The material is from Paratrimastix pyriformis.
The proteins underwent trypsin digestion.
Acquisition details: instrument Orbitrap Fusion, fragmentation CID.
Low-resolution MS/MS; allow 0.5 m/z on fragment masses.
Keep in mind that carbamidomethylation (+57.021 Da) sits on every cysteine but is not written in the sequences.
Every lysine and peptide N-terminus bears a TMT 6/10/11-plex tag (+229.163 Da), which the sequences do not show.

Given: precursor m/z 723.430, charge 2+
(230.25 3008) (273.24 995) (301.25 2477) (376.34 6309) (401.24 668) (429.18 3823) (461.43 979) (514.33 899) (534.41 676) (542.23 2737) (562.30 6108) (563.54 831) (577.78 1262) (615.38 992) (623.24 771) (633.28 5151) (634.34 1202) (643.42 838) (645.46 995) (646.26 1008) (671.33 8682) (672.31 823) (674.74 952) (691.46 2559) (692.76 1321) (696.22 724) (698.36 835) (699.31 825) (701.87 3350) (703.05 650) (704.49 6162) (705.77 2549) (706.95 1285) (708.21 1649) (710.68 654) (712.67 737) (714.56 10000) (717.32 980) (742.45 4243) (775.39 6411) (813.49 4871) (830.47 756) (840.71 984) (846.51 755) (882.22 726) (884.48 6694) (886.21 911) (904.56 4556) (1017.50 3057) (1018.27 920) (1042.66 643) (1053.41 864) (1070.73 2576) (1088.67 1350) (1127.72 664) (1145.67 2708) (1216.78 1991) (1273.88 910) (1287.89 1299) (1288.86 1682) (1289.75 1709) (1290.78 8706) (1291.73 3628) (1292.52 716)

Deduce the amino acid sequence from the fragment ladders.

The neutral mass of the precursor (m/z 723.430, 2+) is 1444.845 Da.

Reading the y ions from the C-terminus, with water plus a proton (19.018) as the start:
y1 376.34: +357.32 = K(+229.16)
y2 562.30: +185.96 = W
y3 633.28: +70.98 = A
y4 704.49: +71.21 = A
y5 775.39: +70.90 = A
y6 904.56: +129.17 = E
y7 1017.50: +112.94 = L/I
y8 1145.67: +128.17 = Q
MH+ exceeds the last y ion by 300.18, corresponding to A with the terminal +229.16

b series from the N-terminal end, starting value H+ (1.007):
b1 301.25: +300.24 = A with the terminal +229.16
b2 429.18: +127.93 = Q
b3 542.23: +113.05 = L/I
b4 671.33: +129.10 = E
b5 742.45: +71.12 = A
b6 813.49: +71.04 = A
b7 884.48: +70.99 = A
b8 1070.73: +186.25 = W
Going from the last b ion to the whole peptide (MH+ minus water): 357.11 = K(+229.16)

Peptide matched to the spectrum: AQLEAAAWK, computed mass 1444.844 Da. These steps cannot tell L from I.

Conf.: 0.99
Peak identities:
376.34 → y_1
562.30 → y_2
633.28 → y_3
704.49 → y_4
775.39 → y_5
904.56 → y_6
1017.50 → y_7
1145.67 → y_8
301.25 → b_1
429.18 → b_2
542.23 → b_3
671.33 → b_4
742.45 → b_5
813.49 → b_6
884.48 → b_7
1070.73 → b_8
615.38 → y_3-H2O
1127.72 → y_8-H2O
1053.41 → b_8-NH3
273.24 → a_1
401.24 → a_2
514.33 → a_3
643.42 → a_4
1042.66 → a_8
714.56 → precursor-H2O++
634.34 → y_3 isotope
672.31 → b_4 isotope